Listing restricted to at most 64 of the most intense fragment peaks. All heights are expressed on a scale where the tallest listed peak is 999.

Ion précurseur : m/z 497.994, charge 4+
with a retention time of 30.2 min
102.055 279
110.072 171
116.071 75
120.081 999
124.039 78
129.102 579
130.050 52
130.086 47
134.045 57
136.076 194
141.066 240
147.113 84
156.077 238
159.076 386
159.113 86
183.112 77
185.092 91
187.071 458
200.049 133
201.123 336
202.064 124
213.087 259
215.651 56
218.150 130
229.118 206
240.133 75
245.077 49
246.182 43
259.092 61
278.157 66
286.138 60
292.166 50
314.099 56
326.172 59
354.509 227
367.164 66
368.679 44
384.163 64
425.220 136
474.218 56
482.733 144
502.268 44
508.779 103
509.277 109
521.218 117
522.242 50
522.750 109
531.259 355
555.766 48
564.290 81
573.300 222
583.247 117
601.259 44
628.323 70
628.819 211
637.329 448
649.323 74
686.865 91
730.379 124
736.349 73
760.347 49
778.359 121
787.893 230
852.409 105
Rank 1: GEVEDSVQEARNAEEKAK
Certainty: confident, 99%
Also possible: none
Modified residues: none | Calculated mass: 1987.9447 Da
Labelled peaks:
102.055 279 "imm E"
110.072 171 "?"
116.071 75 "?"
120.081 999 "?"
124.039 78 "?"
129.102 579 "y1-H2O+"
130.050 52 "?"
130.086 47 "y1-NH3+"
134.045 57 "?"
136.076 194 "?"
141.066 240 "?"
147.113 84 "y1+"
156.077 238 "?"
159.076 386 "a2+"
159.113 86 "?"
183.112 77 "?"
185.092 91 "?"
187.071 458 "b2+"
200.049 133 "?"
201.123 336 "y2-NH3+"
202.064 124 "?"
213.087 259 "?"
215.651 56 "?"
218.150 130 "y2+"
229.118 206 "?"
240.133 75 "?"
245.077 49 "?"
246.182 43 "?"
259.092 61 "?"
278.157 66 "?"
286.138 60 "b3+"
292.166 50 "?"
314.099 56 "?"
326.172 59 "?"
354.509 227 "?"
367.164 66 "?"
368.679 44 "?"
384.163 64 "?"
425.220 136 "y11+++"
474.218 56 "?"
482.733 144 "?"
502.268 44 "?"
508.779 103 "y9++"
509.277 109 "y9++ 13C"
521.218 117 "?"
522.242 50 "?"
522.750 109 "?"
531.259 355 "?"
555.766 48 "?"
564.290 81 "y10-H2O++"
573.300 222 "y10++"
583.247 117 "?"
601.259 44 "?"
628.323 70 "y11-H2O++"
628.819 211 "y11-NH3++"
637.329 448 "y11++"
649.323 74 "?"
686.865 91 "y12++"
730.379 124 "y13++"
736.349 73 "?"
760.347 49 "?"
778.359 121 "?"
787.893 230 "y14++"
852.409 105 "y15++"
Probable second peptide in the scan: YKVEEEFPDLSKHNNH/4 at m/z 497.24, with 156.08 [y1+], 292.17 [b2+], 384.16 [y3+], 521.22 [y4+], 649.32 [b5+], 736.35 [y6+], 778.36 [b6+]

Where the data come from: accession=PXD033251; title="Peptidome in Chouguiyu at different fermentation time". The sample derives from Siniperca chuatsi. Recorded for this sample: material: fermented fish (Chouguiyu); treatment: spontaneous fermentation; time: 8 days fermentation; extract: peptide extract (0.01 M HCl, ethanol deproteinised). Enzyme field: none; sample not digested. Instrument used: Q Exactive HF. Fragmentation used: HCD.